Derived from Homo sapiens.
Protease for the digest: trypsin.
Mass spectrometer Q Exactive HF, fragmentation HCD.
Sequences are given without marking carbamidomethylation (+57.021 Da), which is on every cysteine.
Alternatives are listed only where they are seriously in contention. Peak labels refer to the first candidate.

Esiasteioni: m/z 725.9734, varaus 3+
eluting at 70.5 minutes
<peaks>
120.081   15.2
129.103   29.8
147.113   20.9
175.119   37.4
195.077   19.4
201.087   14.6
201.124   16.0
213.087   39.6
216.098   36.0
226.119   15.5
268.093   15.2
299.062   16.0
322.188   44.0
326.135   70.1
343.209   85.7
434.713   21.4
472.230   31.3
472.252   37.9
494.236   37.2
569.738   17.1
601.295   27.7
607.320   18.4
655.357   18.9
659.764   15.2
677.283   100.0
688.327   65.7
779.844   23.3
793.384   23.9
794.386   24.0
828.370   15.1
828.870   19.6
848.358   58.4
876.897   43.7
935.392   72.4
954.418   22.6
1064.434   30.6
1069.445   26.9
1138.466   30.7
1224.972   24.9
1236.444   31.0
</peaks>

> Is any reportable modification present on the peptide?
Yes, namely acetylation on the N-terminus and phosphorylation on T3.

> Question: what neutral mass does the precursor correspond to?
2174.898 Da, from (m/z − 1.00728) × 3.

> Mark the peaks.
* 175.12 = y1
* 343.21 = y3
* 472.25 = y4
* 601.30 = y5
* 688.33 = y6
* 848.36 = y7
* 935.39 = y8
* 1064.43 = y9
* 779.84 = y15 2+
* 828.37 = y16 2+
* 876.90 = y17 2+
* 326.14 = b3-H3PO4
* 201.09 = internal AE
* 828.87 = y16 2+ 13C

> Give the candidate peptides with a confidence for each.
(ac)-AET(ph)PPPPTAGAESCSEEPAR
Assignment confidence: 0.99

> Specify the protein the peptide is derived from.
Isoform 2 of Protein RUFY3 (RUFY3, Q7L099-2), residues 2 to 21.

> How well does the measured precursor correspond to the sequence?
Theory gives m/z 725.9682; the error is then +7.2 ppm.

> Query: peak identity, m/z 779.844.
At m/z 779.844: y15 2+, corresponding to the last 15 residues (PPTAGAESCSEEPAR), charge 2+.

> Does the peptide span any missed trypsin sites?
None were missed.